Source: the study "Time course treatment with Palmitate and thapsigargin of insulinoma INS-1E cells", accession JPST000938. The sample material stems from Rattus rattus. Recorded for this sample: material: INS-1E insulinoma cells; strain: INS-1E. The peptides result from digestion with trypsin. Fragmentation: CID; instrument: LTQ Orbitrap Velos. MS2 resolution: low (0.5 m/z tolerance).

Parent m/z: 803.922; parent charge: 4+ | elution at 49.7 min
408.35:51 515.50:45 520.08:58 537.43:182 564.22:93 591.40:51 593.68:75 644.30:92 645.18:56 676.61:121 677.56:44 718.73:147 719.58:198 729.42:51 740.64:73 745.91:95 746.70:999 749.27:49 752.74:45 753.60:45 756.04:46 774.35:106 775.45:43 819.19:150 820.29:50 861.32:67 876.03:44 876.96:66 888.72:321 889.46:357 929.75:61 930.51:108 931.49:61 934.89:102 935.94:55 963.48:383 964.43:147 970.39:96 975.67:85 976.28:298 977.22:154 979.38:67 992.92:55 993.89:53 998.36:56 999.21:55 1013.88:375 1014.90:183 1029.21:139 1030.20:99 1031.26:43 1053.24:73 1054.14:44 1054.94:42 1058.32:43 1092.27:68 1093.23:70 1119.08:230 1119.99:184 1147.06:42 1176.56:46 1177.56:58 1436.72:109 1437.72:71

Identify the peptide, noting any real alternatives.
(+304.21)-DSGPLSDPITGK(+304.21)PYM(+15.99)PLSEAEEVR
Chance of being right: 0.99

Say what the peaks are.
537.43 b8(2+), 564.22 b3, 644.30 b10(2+) or b4-17, 676.61 y15(3+), 718.73 y12(2+), 746.70 y17(3+), 774.35 b5, 775.45 b5 13C, 819.19 y7, 820.29 y7 13C, 861.32 b6, 889.46 b12(2+), 934.89 y13(2+), 963.48 y14(2+), 976.28 b7, 977.22 b7 13C, 1013.88 y15(2+), 1029.21 y9, 1030.20 y9 13C, 1119.08 y17(2+), 1436.72 y12, 1437.72 y12 13C

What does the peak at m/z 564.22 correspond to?
The annotation at m/z 564.22 is b3, which stands for the first 3 residues (DSG), charge 1+.